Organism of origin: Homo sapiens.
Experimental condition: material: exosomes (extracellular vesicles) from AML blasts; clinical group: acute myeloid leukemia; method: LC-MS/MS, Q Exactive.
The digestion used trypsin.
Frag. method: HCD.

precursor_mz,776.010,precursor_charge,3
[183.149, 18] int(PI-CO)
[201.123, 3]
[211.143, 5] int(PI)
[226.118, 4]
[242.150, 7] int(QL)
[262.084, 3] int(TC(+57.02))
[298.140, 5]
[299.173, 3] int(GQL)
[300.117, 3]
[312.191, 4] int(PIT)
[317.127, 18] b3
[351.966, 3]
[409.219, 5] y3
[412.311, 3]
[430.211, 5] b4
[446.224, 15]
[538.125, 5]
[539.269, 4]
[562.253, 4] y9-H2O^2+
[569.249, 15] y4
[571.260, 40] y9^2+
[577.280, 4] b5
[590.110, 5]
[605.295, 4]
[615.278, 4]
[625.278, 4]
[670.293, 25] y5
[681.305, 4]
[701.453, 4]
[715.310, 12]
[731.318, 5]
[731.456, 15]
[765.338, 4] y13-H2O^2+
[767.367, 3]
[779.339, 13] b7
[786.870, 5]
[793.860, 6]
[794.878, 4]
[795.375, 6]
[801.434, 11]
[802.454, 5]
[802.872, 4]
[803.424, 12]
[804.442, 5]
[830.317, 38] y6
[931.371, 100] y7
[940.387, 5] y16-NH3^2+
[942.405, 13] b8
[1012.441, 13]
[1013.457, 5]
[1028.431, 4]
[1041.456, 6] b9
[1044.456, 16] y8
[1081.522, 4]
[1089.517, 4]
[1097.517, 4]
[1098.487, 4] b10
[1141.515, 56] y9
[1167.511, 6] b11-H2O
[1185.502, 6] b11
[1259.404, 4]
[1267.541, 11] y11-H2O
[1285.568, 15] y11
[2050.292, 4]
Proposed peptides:
- MGQLFSDYVGSPITC(+57.02)TC(+57.02)FSR [99%]
Mods: carbamidomethylation on C15 and carbamidomethylation on C17
Calculated mass: 2325.0228 Da
Protein's organism: Homo sapiens
Order taken from the database: M1-Q3, S6-D7, F18-R20